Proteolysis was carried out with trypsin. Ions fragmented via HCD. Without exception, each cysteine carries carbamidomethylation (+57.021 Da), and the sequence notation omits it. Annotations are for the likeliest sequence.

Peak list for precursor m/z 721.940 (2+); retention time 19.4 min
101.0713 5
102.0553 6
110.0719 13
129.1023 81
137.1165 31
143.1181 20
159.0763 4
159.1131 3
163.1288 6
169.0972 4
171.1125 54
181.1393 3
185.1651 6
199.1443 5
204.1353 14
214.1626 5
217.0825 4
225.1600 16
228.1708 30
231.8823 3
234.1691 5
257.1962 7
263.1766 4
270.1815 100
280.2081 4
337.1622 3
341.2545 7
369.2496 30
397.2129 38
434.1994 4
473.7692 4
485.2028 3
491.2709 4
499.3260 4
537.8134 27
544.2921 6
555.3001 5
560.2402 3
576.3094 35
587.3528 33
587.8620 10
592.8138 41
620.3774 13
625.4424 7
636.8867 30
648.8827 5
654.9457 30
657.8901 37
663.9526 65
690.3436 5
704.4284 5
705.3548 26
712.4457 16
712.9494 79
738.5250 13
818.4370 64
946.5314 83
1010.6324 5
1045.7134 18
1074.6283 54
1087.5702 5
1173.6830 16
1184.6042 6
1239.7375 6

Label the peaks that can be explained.
mz,ion
204.1353,y(2)
576.3094,y(5)
705.3548,y(6)
818.4370,y(7)
946.5314,y(8)
473.7692,y(8)++
1074.6283,y(9)
537.8134,y(9)++
1173.6830,y(10)
587.3528,y(10)++
636.8867,y(11)++
171.1125,b(2)
270.1815,b(3)
369.2496,b(4)
625.4424,b(6)
738.5250,b(7)
1239.7375,b(11)
620.3774,b(11)++
648.8827,b(12)++
129.1023,y(1)-H2O
143.1181,a(2)
341.2545,a(4)
199.1443,internal VV
228.1708,internal VK
257.1962,internal KK
499.3260,internal KKIE
102.0553,imm E

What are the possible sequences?
AVVVKKIETRDGK (99%)

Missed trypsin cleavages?
missed=3; after K5, K6 and R10.

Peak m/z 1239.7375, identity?
The identity of the m/z 1239.7375 peak is b(11): the first 11 residues (AVVVKKIETRD), charge 1+.

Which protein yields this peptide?
Keratin, type II cytoskeletal 8 (KRT8, P05787), residues 460 to 472.